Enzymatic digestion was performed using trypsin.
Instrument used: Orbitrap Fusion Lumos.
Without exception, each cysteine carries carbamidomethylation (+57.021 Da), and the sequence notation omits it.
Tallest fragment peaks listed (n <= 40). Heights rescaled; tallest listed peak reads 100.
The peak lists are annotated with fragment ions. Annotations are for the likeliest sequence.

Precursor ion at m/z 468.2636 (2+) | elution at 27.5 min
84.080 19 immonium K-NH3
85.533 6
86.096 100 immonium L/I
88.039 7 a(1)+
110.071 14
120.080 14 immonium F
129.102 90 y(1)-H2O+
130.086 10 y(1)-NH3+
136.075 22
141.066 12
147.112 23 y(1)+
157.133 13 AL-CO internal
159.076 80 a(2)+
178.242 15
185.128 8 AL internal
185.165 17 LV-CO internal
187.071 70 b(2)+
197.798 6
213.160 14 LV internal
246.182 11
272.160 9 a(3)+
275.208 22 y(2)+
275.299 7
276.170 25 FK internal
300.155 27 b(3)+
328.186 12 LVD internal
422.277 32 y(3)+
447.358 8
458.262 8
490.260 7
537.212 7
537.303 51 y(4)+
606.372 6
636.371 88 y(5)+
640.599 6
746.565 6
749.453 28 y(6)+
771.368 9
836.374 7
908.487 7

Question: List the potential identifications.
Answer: {"DALVDFKK": 0.99}

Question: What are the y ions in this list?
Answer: y1, y2, y3, y4, y5 and y6.